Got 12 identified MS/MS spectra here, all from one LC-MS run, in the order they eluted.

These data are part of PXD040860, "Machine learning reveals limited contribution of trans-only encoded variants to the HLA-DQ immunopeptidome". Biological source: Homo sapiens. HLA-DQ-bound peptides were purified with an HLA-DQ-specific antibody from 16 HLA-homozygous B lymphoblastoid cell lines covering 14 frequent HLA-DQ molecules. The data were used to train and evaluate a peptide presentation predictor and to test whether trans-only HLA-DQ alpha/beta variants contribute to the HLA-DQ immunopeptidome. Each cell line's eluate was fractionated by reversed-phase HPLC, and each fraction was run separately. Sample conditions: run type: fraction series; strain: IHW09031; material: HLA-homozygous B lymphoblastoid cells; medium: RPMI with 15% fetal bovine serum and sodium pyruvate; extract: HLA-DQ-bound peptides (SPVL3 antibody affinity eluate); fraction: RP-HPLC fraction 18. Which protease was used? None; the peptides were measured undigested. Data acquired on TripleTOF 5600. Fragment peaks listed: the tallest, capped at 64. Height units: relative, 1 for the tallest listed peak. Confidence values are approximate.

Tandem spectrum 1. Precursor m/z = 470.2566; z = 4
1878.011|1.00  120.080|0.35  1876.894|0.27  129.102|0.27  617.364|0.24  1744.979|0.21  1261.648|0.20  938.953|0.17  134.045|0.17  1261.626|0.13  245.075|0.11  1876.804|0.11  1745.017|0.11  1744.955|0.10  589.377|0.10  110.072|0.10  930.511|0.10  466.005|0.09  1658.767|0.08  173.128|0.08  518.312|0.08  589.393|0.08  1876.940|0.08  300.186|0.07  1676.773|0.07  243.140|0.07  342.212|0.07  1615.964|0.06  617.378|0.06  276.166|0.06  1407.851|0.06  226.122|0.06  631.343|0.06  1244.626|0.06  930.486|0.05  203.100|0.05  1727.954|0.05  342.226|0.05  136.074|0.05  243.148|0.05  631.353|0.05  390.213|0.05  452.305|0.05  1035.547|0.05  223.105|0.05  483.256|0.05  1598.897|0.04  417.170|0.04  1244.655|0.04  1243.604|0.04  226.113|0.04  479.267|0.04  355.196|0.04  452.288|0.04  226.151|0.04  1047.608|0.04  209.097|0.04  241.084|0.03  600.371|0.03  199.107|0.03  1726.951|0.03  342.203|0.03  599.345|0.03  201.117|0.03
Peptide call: FKNKVPEKQKLFQED 0.99
Precursor mass error: -3.9 ppm | Stretches of unproven order: F1-K2, P6-E7, K8-Q13
Ions assigned:
immonium F 120.08
y1 134.05
y2-18 245.08
b2 276.17
b5-18(2+) 300.19
int. NKV 342.21
int. PEK 355.20
b3 390.21
precursor-17(4+) 466.01
int. PEKQ 483.26
b4 518.31
a5 589.38
b5 617.38
y8 1035.55
y10-17 1244.63
y10 1261.65
b13-17 1598.90
b13 1615.96
b14-18 1726.95
b14-17 1727.95
b14 1744.98
precursor 1878.01

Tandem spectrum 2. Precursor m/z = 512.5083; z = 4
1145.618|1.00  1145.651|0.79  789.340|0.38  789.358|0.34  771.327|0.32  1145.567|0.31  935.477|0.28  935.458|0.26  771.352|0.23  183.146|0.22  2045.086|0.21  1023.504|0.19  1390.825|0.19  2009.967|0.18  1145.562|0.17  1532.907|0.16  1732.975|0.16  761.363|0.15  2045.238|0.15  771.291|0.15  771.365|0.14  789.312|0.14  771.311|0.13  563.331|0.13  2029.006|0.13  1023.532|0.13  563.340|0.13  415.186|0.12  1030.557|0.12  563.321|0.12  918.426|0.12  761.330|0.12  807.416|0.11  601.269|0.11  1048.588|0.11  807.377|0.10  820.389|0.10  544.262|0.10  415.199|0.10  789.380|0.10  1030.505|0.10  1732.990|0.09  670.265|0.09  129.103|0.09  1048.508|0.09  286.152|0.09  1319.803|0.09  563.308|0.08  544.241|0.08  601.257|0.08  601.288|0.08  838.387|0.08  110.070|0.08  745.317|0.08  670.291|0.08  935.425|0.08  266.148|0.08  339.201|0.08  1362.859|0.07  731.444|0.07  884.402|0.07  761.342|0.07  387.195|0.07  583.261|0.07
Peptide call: REEEGSTIPIQEDYRKP 0.99
Precursor mass error: +1.1 ppm | From protein: CD27 antigen (CD27, P26842) | Stretches of unproven order: R1-E2, S6-T7, P9-I10, E12-D13, Y14-P17
Ions assigned:
b2 286.15
int. PIQ 339.20
a3 387.20
b3 415.20
b4 544.24
y4 563.33
b5-18 583.26
b5 601.26
b6-18 670.29
a7 761.34
b7-18 771.33
b7 789.34
y6-18 789.38
y6 807.42
b8-18 884.40
y7-17 918.43
y7 935.46
y8-18 1030.56
y9 1145.62

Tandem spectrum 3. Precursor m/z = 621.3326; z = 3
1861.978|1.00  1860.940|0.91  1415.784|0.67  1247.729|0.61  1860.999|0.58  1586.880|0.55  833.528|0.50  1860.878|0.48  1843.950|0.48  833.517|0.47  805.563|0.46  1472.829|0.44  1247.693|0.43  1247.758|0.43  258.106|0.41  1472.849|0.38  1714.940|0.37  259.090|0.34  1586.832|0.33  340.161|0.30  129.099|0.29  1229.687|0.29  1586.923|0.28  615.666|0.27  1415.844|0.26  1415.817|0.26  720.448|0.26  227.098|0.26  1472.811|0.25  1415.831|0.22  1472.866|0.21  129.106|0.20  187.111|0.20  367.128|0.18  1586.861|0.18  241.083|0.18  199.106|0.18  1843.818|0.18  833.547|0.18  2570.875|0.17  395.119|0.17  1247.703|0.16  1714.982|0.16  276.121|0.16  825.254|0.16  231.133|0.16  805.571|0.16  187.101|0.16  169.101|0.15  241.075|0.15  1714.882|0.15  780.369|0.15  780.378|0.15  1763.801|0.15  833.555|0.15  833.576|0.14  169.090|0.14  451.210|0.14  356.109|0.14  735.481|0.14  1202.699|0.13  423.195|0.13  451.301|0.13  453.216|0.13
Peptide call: RPPKQLLPESTPAGNQE 0.90
Precursor mass error: +3.5 ppm | From protein: Polyamine-transporting ATPase 13A3 (ATP13A3, Q9H7F0) | Stretches of unproven order: R1-L6, P8-T11, P12-A13
Ions assigned:
y2-18 258.11
y2-17 259.09
y2 276.12
int. PAGN 340.16
precursor-17(3+) 615.67
b6 720.45
b7 833.53
b11-18 1229.69
b11 1247.70
b13 1415.78
b14 1472.83
b15 1586.86
b16 1714.94
precursor 1861.98

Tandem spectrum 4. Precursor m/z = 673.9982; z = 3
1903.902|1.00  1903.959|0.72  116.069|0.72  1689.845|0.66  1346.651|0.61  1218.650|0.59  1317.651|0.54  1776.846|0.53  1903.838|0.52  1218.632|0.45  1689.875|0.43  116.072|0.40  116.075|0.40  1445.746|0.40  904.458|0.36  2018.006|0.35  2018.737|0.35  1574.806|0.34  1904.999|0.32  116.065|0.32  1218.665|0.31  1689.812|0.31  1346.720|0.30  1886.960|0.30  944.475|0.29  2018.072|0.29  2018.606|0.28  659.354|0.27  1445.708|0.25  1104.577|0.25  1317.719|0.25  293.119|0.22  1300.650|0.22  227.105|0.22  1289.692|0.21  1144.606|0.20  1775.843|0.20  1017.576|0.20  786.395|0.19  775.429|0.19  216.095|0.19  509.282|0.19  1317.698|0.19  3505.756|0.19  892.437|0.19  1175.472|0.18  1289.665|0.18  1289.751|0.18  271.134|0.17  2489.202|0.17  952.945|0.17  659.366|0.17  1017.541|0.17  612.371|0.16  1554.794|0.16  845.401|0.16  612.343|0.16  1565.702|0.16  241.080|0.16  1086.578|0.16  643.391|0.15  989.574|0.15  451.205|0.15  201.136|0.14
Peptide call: NNRKVYELSNVQEDSQP 0.99
Precursor mass error: +3.5 ppm | From protein: Intercellular adhesion molecule 1 (ICAM1, P05362) | Stretches of unproven order: N1-V5
Ions assigned:
y1 116.07
y2-17 227.11
b8(2+) 509.28
b5 612.37
b11(2+) 659.35
b6 775.43
b14(2+) 845.40
b7 904.46
b16-17(2+) 944.48
b16(2+) 952.95
b8 1017.54
b9-18 1086.58
b9 1104.58
b10 1218.63
a11 1289.69
b11-17 1300.65
b11 1317.70
b12 1445.75
b13 1574.81
b14 1689.81
b15 1776.85
b16-18 1886.96

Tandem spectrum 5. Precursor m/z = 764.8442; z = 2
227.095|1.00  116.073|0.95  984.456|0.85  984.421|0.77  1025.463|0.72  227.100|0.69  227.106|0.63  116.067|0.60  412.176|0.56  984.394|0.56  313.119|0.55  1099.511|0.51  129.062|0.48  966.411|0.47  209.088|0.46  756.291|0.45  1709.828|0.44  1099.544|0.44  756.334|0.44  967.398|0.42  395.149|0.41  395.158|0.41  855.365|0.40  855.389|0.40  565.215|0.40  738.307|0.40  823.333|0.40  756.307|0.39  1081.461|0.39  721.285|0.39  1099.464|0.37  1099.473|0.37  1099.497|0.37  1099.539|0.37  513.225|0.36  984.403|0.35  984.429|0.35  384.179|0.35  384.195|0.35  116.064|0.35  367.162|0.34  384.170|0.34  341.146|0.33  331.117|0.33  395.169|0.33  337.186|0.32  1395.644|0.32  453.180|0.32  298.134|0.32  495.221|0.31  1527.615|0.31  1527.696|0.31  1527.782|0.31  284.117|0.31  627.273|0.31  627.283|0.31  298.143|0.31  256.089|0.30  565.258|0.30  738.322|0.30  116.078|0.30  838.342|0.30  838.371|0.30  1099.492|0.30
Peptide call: GADSVPANTENEVEP 0.90
Precursor mass error: +3.2 ppm | From protein: Amyloid-beta precursor protein (APP, P05067) | Stretches of unproven order: G1-A2, D3-S4, P6-E14
Ions assigned:
y1 116.07
b2 129.06
y2-18 227.10
b4-18 313.12
b4 331.12
b5-18 412.18
precursor-17(2+) 756.33
y9-18 984.43
y10-18 1081.46
y10 1099.49
b14-18 1395.64

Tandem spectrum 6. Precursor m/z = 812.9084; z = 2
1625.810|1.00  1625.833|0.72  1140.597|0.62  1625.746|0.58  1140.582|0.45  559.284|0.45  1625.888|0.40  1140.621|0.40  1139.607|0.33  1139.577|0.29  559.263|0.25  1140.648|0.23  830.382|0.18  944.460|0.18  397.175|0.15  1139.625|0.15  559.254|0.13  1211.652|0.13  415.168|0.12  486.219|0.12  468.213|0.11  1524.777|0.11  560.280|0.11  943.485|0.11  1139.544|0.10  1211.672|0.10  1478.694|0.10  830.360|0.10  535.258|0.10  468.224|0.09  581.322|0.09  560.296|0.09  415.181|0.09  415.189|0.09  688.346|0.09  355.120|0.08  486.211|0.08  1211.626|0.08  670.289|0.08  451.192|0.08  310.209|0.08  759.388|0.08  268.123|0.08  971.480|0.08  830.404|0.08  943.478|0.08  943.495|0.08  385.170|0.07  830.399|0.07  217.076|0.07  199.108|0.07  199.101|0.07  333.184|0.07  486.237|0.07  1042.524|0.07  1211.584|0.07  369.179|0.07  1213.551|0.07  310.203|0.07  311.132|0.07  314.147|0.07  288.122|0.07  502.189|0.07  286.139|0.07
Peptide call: TPSEAPVLAAEPEADK 0.99
Precursor mass error: +1.9 ppm | From protein: Thioredoxin domain-containing protein 5 (TXNDC5, Q8NBS9) | Stretches of unproven order: T1-P2, A9-E11, P12-E13, A14-D15
Ions assigned:
b2 199.11
b3-18 268.12
b3 286.14
y3 333.18
b4-18 397.18
b4 415.18
b5-18 468.21
b5 486.22
y5 559.26
y6-18 670.29
y8 830.38
y9 943.48
y10 1042.52
y11 1139.61
b15 1478.69

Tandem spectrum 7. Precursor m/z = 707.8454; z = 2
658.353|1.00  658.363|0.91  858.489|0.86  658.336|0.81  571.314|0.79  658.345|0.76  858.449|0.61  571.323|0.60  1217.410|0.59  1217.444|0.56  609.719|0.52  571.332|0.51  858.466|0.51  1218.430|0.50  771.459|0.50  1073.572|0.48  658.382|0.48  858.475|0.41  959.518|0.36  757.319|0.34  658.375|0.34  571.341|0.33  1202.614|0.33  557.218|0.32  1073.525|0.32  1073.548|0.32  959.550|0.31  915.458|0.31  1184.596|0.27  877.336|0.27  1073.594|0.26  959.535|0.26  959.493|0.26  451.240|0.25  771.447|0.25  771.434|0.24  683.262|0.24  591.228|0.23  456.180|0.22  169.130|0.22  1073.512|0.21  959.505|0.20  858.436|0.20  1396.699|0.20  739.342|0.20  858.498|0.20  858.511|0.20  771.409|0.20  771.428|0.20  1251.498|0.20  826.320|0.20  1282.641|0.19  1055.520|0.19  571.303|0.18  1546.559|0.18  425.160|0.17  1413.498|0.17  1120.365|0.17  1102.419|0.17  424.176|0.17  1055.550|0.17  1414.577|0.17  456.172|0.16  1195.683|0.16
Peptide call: DPENTSISPGREL 0.99
Precursor mass error: +1.9 ppm | From protein: Endothelial lipase (LIPG, Q9Y5X9) | Stretches of unproven order: D1-P2, P9-L13
Ions assigned:
b4 456.17
b5 557.22
y5 571.32
y6 658.35
b7-18 739.34
b7 757.32
y7 771.43
y8 858.47
y9 959.52
y10-18 1055.55
y10 1073.55
y11-18 1184.60
y11 1202.61
y12-17 1282.64

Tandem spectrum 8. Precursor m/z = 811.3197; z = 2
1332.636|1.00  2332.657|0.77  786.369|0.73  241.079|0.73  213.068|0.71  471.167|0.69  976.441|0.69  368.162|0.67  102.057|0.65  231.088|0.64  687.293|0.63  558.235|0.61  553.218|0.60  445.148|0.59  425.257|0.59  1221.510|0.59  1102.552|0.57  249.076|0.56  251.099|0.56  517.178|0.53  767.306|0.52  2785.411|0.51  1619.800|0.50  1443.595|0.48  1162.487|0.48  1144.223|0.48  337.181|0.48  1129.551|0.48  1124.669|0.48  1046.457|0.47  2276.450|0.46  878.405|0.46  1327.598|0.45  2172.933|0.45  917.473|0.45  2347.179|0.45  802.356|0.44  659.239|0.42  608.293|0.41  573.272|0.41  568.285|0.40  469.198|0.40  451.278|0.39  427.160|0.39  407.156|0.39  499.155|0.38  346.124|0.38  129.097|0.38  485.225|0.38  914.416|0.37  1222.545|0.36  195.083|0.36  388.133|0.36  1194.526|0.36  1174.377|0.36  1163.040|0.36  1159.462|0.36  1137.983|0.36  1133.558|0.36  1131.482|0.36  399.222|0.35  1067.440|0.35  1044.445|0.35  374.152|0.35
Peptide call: EEEVAEVEEEEADD 0.90
Precursor mass error: +5.3 ppm | From protein: Amyloid-beta precursor protein (APP, P05067) | Stretches of unproven order: V4-A5, E10-A12
Ions assigned:
a1 102.06
b2-18 241.08
y2 249.08
b3 388.13
b4-18 469.20
b5 558.24
b6 687.29
b7 786.37
b9 1044.45

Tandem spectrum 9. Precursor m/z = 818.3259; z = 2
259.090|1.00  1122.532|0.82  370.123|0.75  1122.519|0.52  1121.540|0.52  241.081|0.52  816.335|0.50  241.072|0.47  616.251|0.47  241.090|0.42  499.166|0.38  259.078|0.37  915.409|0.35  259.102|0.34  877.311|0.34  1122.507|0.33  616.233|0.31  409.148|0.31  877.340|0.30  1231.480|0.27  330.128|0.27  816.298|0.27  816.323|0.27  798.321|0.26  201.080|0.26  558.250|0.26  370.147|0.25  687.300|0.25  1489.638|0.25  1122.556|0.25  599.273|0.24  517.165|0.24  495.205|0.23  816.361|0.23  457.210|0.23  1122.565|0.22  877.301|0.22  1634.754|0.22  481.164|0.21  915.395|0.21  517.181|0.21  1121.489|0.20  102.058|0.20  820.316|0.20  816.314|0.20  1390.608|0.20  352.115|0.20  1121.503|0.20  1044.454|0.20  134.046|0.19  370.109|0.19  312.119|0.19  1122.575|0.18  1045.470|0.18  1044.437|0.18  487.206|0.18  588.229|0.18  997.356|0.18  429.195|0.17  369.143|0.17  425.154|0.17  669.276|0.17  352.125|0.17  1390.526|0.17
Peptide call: EEEEVAEVEEEEAD 0.99
Precursor mass error: +3.3 ppm | From protein: Amyloid-beta precursor protein (APP, P05067) | Stretches of unproven order: E10-A13
Ions assigned:
a1 102.06
y1 134.05
b2-18 241.08
b2 259.09
int. EEA-18 312.12
int. EEA 330.13
b3-18 370.12
int. EEVA 429.20
int. EEEV 487.21
b4-18 499.17
b4 517.18
b5 616.25
b6-18 669.28
b6 687.30
b7-18 798.32
b7 816.32
y7 820.32
b8 915.40
b9 1044.44

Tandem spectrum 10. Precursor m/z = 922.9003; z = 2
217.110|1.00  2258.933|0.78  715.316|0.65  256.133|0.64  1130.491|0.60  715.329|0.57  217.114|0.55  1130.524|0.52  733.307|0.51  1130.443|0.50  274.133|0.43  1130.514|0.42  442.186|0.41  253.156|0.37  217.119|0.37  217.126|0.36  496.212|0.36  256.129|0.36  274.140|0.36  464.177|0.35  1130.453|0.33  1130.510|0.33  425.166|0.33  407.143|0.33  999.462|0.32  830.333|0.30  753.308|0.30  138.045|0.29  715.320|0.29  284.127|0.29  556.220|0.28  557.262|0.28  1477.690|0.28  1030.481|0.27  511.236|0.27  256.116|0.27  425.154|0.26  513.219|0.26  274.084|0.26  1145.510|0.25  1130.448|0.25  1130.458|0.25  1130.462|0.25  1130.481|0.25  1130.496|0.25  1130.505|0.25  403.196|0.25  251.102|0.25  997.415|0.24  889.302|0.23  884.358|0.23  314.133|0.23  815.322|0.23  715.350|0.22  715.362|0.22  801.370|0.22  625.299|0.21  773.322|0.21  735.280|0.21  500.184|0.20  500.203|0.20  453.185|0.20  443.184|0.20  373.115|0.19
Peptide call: MPESEGPSSLDPSQEGPT 0.90
Precursor mass error: +4.3 ppm | From protein: Sequestosome-1 (SQSTM1, Q13501) | Stretches of unproven order: M1-S8, S9-L10, P12-Q14, P17-T18
Ions assigned:
y2 217.12
y3-18 256.13
y3 274.14
y4 403.20
y5-18 513.22
b5-18 556.22
y7 715.33
b8 815.32
y8 830.33
b9-18 884.36
b10-18 997.42
y10 1030.48
b11 1130.46

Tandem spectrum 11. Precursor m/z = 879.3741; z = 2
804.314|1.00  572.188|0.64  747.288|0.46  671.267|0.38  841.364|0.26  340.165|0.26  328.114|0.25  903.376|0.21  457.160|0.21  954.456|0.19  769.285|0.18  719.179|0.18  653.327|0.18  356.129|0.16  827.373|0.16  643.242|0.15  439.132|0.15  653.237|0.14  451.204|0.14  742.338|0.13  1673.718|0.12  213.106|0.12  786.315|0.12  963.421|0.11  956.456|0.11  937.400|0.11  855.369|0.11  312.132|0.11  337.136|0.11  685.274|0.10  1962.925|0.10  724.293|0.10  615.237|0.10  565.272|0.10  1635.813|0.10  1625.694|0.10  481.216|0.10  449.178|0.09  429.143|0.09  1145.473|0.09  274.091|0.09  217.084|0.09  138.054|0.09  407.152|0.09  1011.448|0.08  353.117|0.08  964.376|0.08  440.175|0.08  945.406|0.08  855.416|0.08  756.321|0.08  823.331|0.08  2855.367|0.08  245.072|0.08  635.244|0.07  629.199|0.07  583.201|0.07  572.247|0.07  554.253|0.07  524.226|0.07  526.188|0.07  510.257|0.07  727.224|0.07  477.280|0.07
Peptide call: ALPDDEDVVGPGQESDD 0.90
Precursor mass error: +3.5 ppm | From protein: Syndecan-4 (SDC4, P31431) | Stretches of unproven order: A1-D7, P11-D17
Ions assigned:
int. PDD 328.11
int. GPGQ 340.17
int. PDDE 457.16
int. PDDED 572.19
int. PDDEDV 671.27
y7 747.29
b7 756.32
y8-18 786.32
y8 804.31
b8 855.37
y9 903.38
b9 954.46
b10 1011.45

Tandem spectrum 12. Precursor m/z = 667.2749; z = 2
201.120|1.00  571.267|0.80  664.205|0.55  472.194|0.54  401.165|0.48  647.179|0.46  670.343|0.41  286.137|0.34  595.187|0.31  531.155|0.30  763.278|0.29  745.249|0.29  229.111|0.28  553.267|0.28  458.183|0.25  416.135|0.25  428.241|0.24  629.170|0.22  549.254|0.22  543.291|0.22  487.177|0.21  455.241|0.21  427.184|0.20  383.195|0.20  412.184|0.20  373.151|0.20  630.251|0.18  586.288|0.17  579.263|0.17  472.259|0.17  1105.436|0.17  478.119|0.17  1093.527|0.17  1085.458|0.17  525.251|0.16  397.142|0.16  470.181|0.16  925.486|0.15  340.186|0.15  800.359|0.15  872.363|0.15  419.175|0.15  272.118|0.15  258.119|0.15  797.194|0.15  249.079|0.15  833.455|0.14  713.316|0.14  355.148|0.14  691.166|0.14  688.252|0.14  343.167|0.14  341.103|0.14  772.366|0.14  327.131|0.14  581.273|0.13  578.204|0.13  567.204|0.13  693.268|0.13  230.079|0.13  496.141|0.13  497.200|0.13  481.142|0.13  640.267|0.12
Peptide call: DLGDAVVDGENDD 0.99
Precursor mass error: +2.6 ppm | From protein: CD99 antigen (CD99, P14209) | Stretches of unproven order: D1-L2, D8-N11
Ions assigned:
a2 201.12
b2 229.11
int. ND 230.08
y2 249.08
int. VDG 272.12
b3 286.14
b4 401.17
int. DGEN 416.14
b5 472.19
y5-18 531.16
b6-18 553.27
b6 571.27
y6-17 647.18
y6 664.21
b7 670.34
y7-18 745.25
y7 763.28
b11 1085.46
y11 1105.44